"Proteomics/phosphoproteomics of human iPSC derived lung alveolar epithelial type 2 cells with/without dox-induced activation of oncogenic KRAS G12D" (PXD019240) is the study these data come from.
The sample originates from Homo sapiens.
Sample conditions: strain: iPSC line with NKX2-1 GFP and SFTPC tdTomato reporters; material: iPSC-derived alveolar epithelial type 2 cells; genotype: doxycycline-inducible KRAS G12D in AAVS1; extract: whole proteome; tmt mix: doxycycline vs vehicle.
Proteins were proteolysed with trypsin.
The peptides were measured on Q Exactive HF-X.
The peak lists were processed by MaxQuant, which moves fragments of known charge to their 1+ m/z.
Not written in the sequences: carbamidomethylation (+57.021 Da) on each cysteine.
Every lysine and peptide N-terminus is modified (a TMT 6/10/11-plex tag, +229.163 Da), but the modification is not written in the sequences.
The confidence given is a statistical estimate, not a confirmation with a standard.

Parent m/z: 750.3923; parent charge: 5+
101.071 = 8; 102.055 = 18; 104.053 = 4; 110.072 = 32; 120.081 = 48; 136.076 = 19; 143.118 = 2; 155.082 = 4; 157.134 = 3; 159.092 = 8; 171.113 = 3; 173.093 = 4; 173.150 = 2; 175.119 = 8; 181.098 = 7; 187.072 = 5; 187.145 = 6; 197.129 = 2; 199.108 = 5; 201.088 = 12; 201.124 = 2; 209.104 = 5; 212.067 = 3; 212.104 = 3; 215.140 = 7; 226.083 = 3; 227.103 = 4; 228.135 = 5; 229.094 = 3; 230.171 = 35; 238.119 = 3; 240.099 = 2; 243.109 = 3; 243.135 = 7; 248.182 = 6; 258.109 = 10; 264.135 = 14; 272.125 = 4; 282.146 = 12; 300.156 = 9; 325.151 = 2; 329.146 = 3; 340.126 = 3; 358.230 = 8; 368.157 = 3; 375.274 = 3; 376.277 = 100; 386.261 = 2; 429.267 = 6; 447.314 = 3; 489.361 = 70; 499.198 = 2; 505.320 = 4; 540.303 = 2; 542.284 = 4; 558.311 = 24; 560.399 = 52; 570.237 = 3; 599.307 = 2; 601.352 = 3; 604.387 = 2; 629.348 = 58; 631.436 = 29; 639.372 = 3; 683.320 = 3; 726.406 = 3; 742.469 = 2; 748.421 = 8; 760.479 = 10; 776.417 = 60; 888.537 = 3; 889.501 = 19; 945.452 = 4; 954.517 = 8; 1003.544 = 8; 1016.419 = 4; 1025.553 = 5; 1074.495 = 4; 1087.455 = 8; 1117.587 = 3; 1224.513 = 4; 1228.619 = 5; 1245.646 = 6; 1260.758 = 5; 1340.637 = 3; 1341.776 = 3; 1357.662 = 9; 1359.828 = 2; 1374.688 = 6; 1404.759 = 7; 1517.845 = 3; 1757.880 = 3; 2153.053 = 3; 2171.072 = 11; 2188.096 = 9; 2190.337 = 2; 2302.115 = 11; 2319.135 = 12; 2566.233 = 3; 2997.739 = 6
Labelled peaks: {"376.277": "y(1)", "489.361": "y(2)", "560.399": "y(3)", "631.436": "y(4)", "760.479": "y(5)", "888.537": "y(7)", "358.230": "b(1)", "429.267": "b(2)", "558.311": "b(3)", "629.348": "b(4)", "776.417": "b(5)", "889.501": "b(6)", "1003.544": "b(7)", "1117.587": "b(8)", "1245.646": "b(9)", "1374.688": "b(10)", "2188.096": "b(17)", "2319.135": "b(18)", "742.469": "y(5)-H2O", "540.303": "b(3)-H2O", "1228.619": "b(9)-NH3", "1357.662": "b(10)-NH3", "2171.072": "b(17)-NH3", "2302.115": "b(18)-NH3", "601.352": "a(4)", "748.421": "a(5)", "171.113": "int PT-CO", "173.093": "int AE-CO", "181.098": "int PT-H2O", "187.072": "int EG", "187.145": "int TL-CO", "197.129": "int TL-H2O", "199.108": "int PT", "201.088": "int AE", "209.104": "int AH", "215.140": "int TL", "228.135": "int LN", "229.094": "int NN", "240.099": "int QE-H2O", "243.109": "int NQ", "243.135": "int LE", "258.109": "int QE", "272.125": "int AEA", "282.146": "int PTT-H2O", "300.156": "int PTT", "329.146": "int GAEA", "368.157": "int HTE", "499.198": "int HTEM", "542.284": "int PTTLE", "599.307": "int PTTLEG", "101.071": "imm. Q", "102.055": "imm. E", "104.053": "imm. M", "110.072": "imm. H", "120.081": "imm. F", "136.076": "imm. Y", "230.171": "intact tag"}
Top candidate: QAEAFLNNQEYVLAHTEMPTTLEGAEAAIK, probability 0.99
Mods: only the fixed ones; Elemental formula: C160[13C]8H265N39[15N]2O53S; Calculated monoisotopic mass: 3746.9231 Da; Precursor mass error: +0.5 ppm; Bonds covered: 18 of 29; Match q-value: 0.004; From protein: Spectrin beta chain, non-erythrocytic 1 (SPTBN1, Q01082); Residues the ladder does not order: Y11-E17, P19-E23, G24-A25